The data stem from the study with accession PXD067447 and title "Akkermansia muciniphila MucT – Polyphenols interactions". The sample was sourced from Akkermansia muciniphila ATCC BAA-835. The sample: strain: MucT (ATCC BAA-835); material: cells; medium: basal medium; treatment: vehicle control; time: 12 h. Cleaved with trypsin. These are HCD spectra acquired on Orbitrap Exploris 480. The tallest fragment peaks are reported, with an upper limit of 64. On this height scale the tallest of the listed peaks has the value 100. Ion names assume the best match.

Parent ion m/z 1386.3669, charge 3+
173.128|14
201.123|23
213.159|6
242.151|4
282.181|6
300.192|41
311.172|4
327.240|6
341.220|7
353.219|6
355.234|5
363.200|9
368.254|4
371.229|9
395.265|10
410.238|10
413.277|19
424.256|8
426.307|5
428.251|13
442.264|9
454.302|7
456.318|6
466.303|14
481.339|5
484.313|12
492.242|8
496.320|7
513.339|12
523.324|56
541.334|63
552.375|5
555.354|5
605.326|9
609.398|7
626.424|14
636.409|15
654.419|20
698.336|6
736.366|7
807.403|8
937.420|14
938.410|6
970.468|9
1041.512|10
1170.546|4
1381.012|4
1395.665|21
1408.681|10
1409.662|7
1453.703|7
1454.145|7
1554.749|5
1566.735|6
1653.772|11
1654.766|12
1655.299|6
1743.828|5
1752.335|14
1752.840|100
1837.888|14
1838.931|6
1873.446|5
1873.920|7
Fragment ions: 363.20: y3; 492.24: y4; 605.33: y5; 736.37: y6; 807.40: y7; 970.47: y8; 1041.51: y9; 1170.55: y10; 1395.67: y12; 698.34: y12++; 1566.74: y14; 1752.84: y16; 1752.34: y33++; 201.12: b2; 300.19: b3; 413.28: b4; 484.31: b5; 541.33: b6; 654.42: b7; 1743.83: y33-NH3++; 282.18: b3-H2O; 395.27: b4-H2O; 466.30: b5-H2O; 523.32: b6-H2O; 636.41: b7-H2O; 173.13: a2; 456.32: a5; 513.34: a6; 626.42: a7; 213.16: internal-IV; 242.15: internal-LAG; 311.17: internal-NPV; 341.22: internal-VLAG; 355.23: internal-LAGI
Sequence: SIVLAGIPVAEMAGGSHPLFNPVFVSGNPQEAYAMLESTR
Reliability: 90%
Next best: none in contention
Mass error: +0.6 ppm
Explained intensity: 71%
Cleavages seen: 17 of 39
Taxon: Akkermansia muciniphila
Observed mass: 4156.079 Da
Order not fixed by the main ion series: S1-I2, P8-F24, V25-S26, G27-N28, P29-Q30, S38-R40